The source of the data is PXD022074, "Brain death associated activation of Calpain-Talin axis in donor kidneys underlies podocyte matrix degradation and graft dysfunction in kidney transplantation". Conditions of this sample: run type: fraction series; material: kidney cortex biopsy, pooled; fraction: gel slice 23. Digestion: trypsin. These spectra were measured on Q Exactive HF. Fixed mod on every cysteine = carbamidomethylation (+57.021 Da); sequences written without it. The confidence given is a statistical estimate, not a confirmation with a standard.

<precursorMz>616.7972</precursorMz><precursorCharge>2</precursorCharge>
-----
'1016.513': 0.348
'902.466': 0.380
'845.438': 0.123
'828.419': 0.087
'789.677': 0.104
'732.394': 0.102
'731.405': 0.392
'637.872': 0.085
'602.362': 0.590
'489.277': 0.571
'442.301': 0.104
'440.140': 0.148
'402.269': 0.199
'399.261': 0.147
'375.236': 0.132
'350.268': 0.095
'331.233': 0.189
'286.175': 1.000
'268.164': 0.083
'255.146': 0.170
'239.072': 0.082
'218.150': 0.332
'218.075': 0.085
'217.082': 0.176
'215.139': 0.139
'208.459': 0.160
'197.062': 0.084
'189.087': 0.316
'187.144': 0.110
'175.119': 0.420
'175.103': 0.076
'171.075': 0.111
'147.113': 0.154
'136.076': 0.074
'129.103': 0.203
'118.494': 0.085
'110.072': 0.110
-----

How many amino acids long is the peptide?
Residue count: 11.

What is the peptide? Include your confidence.
TDNGNELNTVR, confident, 99%

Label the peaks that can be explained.
y(1) (175.119), a(2) (189.087), b(2) (217.082), y(3) (375.236), y(4) (489.277), y(5) (602.362), y(6) (731.405), y(7)-NH3 (828.419), y(7) (845.438), y(8) (902.466), y(9) (1016.513)

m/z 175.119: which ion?
The m/z 175.119 peak is y(1), meaning the last residue (R), charge 1+.

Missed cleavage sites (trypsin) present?
No site was missed.

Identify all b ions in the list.
b2.

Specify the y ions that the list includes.
y1, y3, y4, y5, y6, y7, y8 and y9.